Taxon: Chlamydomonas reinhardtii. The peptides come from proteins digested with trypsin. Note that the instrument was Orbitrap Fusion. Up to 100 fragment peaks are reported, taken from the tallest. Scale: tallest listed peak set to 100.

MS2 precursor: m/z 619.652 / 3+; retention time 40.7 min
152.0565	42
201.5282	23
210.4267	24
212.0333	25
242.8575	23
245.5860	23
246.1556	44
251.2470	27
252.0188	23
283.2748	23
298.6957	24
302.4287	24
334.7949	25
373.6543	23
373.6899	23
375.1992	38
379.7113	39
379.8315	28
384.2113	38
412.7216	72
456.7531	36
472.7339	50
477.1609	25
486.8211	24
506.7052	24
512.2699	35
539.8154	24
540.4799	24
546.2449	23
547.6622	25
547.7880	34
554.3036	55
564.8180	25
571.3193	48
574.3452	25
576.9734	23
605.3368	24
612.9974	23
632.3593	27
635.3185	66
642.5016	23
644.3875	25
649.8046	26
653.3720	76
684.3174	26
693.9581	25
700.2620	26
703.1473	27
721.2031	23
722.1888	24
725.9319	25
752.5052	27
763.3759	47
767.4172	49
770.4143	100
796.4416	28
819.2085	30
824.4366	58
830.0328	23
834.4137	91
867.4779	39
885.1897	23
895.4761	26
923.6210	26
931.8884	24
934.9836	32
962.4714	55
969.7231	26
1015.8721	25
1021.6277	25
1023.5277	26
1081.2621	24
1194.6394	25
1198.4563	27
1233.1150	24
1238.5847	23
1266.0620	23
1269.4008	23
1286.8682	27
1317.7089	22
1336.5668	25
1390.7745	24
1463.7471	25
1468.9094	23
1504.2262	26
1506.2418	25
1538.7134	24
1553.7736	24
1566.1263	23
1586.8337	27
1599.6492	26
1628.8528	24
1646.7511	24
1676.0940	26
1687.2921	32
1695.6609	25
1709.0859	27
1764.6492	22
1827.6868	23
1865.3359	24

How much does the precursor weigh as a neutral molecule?
(m/z − 1.00728) × 3 = 1855.934 Da.

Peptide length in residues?
A total of 18 residues.

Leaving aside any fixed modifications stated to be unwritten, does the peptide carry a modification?
Yes. Modification entry: oxidation on M14.

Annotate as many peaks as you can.
246.1556: y(2) +AR | 375.1992: y(3) +E | 635.3185: y(5) +M(+15.99)L | 763.3759: y(6) +Q | 834.4137: y(7) +A | 962.4714: y(8) +Q | 554.3036: b(6) | 653.3720: b(7) +V | 767.4172: b(8) +N | 384.2113: b(8) 2+ | 824.4366: b(9) +G | 412.7216: b(9) 2+ | 895.4761: b(10) +A | 1023.5277: b(11) +Q | 512.2699: b(11) 2+ | 547.7880: b(12) 2+ +A | 571.3193: y(5)-CH4SO | 770.4143: y(7)-CH4SO | 472.7339: y(8)-H2O 2+ | 796.4416: a(9) | 867.4779: a(10)

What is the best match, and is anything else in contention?
RPAGATVNGAQAQM(+15.99)LEAR, 99%

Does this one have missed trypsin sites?
No missed sites.

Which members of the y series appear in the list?
y2, y3, y5, y6, y7 and y8.

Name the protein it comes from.
starch synthase (CHLRE_06g282000v5, A0A2K3DPQ2), residues 257 to 274 (other genes whose proteins hold it: 1).

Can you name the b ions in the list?
b6, b7, b8, b9, b10, b11 and b12.